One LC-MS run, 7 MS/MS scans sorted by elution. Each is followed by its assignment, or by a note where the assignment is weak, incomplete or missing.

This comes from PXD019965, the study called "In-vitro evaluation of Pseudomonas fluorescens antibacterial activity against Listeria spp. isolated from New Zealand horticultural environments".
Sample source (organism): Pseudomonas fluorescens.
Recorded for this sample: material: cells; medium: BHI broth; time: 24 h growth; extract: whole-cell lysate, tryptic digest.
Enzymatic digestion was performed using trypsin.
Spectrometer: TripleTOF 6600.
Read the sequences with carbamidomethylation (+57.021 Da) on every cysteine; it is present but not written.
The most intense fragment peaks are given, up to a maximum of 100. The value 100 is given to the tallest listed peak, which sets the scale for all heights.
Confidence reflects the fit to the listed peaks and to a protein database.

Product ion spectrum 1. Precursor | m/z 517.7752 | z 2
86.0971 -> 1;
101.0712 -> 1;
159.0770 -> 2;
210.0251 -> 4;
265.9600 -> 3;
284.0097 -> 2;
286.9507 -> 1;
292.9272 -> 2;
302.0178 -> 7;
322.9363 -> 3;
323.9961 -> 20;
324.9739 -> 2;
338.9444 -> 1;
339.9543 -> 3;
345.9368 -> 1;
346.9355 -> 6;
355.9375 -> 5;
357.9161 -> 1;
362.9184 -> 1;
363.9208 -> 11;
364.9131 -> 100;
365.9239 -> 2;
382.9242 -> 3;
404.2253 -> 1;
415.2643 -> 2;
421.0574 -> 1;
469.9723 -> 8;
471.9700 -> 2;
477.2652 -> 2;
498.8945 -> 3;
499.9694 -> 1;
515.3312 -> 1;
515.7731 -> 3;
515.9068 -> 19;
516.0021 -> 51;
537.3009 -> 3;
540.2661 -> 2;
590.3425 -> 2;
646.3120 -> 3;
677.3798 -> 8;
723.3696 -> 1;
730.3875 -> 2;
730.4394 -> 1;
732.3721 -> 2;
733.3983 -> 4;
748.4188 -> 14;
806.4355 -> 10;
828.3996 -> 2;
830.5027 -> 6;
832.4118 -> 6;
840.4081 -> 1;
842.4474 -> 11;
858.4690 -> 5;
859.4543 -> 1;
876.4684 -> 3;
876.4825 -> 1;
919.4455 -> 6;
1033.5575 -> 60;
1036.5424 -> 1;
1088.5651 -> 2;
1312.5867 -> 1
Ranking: {"SAQASLTQTK": "probable, 90%"}
Chemical formula: C42H75N13O17
Error: -4.4 ppm
Backbone bonds with an ion: 5 of 9
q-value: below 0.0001
Assignments: L/I immonium at 86.0971, Q immonium at 101.0712, b2 at 159.0770, y4 at 477.2652, y5 at 590.3425, y6 at 677.3798, y7 at 748.4188, y8-H2O at 858.4690, y8-NH3 at 859.4543, y8 at 876.4825

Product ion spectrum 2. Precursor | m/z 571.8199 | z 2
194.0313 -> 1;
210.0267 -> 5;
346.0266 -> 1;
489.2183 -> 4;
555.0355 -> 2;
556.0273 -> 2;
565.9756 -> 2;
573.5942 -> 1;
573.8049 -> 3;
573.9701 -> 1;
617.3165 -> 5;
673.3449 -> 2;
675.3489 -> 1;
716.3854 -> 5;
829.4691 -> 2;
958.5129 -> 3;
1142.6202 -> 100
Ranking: {"AIEIVKPGCR": "uncertain, 45%", "AIELVKPGCR": "uncertain, 45%"}
These differ only by I and L, which have the same mass.
Assignments under the best match: y4 at 489.2183, y5 at 617.3165, y6 at 716.3854, y7 at 829.4691, y8 at 958.5129

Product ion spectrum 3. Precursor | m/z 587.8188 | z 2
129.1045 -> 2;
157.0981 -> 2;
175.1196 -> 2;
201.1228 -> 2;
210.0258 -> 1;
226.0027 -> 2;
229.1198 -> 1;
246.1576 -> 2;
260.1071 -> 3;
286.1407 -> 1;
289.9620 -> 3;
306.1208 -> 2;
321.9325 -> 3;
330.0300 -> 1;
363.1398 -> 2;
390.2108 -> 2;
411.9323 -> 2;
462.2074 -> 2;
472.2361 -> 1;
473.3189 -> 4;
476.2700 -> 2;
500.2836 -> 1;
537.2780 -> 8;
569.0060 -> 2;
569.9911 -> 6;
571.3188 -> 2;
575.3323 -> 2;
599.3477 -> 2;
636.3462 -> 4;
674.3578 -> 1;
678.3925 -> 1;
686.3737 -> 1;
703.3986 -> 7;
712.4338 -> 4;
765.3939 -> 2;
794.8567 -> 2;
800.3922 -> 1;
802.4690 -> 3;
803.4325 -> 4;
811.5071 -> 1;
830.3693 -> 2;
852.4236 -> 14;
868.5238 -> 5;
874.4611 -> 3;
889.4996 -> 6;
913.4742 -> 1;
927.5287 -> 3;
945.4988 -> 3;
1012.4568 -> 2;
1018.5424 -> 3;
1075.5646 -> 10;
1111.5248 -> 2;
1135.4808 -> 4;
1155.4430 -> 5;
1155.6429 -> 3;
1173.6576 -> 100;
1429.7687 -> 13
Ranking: {"VGESVQVTVEK": "probable, 90%"}
Chemical formula: C50H87N13O19
Error: -0.9 ppm
Backbone bonds with an ion: 7 of 10
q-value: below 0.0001
Assignments: a2 at 129.1045, b2 at 157.0981, b3 at 286.1407, b5 at 472.2361, y4 at 476.2700, y5 at 575.3323, y6-NH3 at 686.3737, y6 at 703.3986, y7 at 802.4690, y8 at 889.4996, y9 at 1018.5424, y10 at 1075.5646

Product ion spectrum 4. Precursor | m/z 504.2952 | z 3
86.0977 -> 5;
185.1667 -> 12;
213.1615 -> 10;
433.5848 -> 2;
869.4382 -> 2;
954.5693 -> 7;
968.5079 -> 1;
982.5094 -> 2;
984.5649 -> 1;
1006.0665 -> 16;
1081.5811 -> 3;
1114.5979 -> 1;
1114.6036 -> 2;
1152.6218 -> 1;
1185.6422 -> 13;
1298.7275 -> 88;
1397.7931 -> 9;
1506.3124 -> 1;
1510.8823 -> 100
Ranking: {"LVIACPDRVGIVAK": "probable, 90%"}
Chemical formula: C67H119N19O18S
Error: -4.2 ppm
Backbone bonds with an ion: 6 of 13
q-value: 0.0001
Assignments: L/I immonium at 86.0977, a2 at 185.1667, b2 at 213.1615, y9 at 954.5693, b10 at 1081.5811, y10 at 1114.6036, y11 at 1185.6422, y12 at 1298.7275, y13 at 1397.7931, precursor at 1510.8823

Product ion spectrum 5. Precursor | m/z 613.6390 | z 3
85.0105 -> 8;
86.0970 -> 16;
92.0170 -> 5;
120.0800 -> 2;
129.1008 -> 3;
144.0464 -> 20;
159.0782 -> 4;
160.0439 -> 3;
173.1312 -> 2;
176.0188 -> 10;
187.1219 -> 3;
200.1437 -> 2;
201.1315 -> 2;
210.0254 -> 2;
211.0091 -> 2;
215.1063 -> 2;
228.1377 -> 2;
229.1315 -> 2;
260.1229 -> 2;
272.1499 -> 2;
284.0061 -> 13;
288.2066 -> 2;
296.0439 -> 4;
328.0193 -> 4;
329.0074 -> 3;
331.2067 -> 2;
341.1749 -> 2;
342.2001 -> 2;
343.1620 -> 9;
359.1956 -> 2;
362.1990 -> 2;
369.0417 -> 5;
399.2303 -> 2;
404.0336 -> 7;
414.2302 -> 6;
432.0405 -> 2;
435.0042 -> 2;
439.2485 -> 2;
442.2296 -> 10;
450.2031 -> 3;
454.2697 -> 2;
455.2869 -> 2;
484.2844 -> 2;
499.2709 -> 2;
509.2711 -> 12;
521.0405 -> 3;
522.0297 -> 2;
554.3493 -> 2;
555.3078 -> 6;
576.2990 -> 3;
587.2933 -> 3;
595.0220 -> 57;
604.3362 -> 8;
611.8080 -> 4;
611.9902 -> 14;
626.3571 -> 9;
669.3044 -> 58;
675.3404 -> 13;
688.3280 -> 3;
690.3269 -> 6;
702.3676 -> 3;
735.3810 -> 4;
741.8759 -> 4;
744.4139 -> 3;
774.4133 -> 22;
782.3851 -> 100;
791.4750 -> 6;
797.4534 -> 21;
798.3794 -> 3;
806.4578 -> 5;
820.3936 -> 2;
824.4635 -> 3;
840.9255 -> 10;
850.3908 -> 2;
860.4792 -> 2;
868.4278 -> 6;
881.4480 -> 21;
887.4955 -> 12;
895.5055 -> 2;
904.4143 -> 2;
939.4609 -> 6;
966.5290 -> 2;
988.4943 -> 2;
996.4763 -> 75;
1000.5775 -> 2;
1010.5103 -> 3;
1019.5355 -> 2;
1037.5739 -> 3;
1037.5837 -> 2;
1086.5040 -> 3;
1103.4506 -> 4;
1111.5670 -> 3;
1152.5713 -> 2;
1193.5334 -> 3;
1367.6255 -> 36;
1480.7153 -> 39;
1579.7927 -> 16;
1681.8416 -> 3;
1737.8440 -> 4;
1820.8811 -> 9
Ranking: {"TGTVLTYDDRNWELR": "secure, 99%"}
Chemical formula: C80H123N23O27
Error: -0.4 ppm
Backbone bonds with an ion: 7 of 14
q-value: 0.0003
Assignments: L/I immonium at 86.0970, b2 at 159.0782, b3 at 260.1229, y2 at 288.2066, b4 at 359.1956, y3-H2O at 399.2303, b5-H2O at 454.2697, b6-H2O at 555.3078, y13++ at 840.9255, y7 at 988.4943, y8-NH3 at 1086.5040, y10 at 1367.6255, y11 at 1480.7153, y12 at 1579.7927, y14 at 1737.8440

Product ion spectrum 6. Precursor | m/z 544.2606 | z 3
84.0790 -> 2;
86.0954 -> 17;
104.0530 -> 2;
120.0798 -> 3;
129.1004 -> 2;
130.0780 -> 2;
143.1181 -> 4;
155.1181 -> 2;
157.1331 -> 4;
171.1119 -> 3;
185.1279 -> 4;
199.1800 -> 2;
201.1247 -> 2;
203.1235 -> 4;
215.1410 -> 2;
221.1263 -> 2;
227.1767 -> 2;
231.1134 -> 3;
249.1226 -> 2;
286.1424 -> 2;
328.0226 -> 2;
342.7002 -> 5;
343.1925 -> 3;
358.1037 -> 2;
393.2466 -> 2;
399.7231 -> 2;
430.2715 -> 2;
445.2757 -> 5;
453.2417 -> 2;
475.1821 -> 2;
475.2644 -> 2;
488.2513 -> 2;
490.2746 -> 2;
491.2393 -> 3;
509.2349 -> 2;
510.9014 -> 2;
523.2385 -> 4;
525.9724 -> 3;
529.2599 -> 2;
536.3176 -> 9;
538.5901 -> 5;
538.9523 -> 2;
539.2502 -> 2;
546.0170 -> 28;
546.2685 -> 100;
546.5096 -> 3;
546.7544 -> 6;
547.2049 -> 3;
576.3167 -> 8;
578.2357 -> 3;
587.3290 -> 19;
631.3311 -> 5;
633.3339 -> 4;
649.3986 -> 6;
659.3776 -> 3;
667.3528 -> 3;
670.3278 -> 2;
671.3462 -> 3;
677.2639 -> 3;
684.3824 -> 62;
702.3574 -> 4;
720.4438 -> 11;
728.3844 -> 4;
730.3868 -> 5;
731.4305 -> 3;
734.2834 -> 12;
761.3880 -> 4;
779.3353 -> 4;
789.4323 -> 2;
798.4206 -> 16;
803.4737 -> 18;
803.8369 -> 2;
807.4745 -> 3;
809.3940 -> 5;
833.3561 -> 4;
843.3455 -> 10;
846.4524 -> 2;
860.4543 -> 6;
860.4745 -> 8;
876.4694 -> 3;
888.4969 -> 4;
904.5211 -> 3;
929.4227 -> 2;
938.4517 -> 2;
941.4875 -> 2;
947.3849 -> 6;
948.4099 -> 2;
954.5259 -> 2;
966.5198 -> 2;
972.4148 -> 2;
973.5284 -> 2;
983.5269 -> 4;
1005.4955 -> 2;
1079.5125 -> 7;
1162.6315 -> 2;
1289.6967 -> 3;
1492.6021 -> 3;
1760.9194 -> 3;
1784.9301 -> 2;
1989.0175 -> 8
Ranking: {"VMEDMAGVNPPAFPR": "secure, 99%"}
Chemical formula: C71H111N19O21S2
Error: -2.7 ppm
Backbone bonds with an ion: 8 of 14
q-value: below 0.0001
Assignments: M immonium at 104.0530, F immonium at 120.0798, a2 at 203.1235, b2 at 231.1134, y6++ at 342.7002, y7++ at 399.7231, b4 at 475.1821, y4 at 490.2746, precursor-NH3+++ at 538.5901, y5 at 587.3290, y6-NH3 at 667.3528, b6 at 677.2639, y6 at 684.3824, b7 at 734.2834, y7 at 798.4206, b8 at 833.3561, b9 at 947.3849, y9 at 954.5259

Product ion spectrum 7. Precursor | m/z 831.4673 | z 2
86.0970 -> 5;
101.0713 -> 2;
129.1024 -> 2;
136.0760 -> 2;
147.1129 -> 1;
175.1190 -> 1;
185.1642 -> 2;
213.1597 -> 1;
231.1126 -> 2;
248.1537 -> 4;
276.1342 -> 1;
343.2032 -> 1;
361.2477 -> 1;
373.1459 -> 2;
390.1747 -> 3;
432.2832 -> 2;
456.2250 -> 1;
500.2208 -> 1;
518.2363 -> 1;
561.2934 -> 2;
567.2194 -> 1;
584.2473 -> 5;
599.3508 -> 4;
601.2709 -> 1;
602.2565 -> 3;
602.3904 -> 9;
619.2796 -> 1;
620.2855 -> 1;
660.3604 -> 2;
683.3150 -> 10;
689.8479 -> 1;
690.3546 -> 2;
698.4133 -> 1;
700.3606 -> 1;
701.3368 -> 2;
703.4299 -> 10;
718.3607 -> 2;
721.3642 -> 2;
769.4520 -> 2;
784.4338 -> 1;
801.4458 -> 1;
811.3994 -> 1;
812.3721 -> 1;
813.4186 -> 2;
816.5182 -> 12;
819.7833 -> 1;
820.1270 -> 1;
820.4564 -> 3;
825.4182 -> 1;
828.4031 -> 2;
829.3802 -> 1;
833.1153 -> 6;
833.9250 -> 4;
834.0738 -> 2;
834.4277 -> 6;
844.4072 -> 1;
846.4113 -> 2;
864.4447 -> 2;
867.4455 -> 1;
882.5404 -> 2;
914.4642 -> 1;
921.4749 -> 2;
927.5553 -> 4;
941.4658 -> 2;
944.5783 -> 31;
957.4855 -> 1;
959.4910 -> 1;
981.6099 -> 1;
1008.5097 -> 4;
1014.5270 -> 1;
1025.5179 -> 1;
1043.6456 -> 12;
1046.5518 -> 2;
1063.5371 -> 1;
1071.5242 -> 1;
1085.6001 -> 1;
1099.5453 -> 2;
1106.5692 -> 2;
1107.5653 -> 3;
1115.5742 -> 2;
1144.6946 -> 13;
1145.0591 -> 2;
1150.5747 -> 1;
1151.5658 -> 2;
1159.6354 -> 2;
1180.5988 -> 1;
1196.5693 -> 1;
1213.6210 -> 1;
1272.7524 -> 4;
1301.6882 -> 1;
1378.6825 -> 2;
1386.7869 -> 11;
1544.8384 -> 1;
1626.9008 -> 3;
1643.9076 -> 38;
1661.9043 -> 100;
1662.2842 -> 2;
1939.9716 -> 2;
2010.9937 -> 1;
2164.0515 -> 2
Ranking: {"QFNQTVQLTGLALTK": "secure, 99%"}
Chemical formula: C74H124N20O23
Error: +3.1 ppm
Backbone bonds with an ion: 11 of 14
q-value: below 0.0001
Organism: Pseudomonas fluorescens
Assignments: L/I immonium at 86.0970, a1 at 101.0713, y1-H2O at 129.1024, y1 at 147.1129, b2 at 276.1342, y3 at 361.2477, b3-NH3 at 373.1459, b3 at 390.1747, y4 at 432.2832, b4-H2O at 500.2208, b4 at 518.2363, b5-H2O at 601.2709, b5-NH3 at 602.2565, y6 at 602.3904, b5 at 619.2796, a6 at 690.3546, y7 at 703.4299, b6 at 718.3607, y8 at 816.5182, b7-H2O at 828.4031, b7-NH3 at 829.3802, b7 at 846.4113, y9-NH3 at 927.5553, y9 at 944.5783, b8 at 959.4910, y10 at 1043.6456, b10-H2O at 1099.5453, y11 at 1144.6946, b11-NH3 at 1213.6210, y12 at 1272.7524, b12 at 1301.6882, y13 at 1386.7869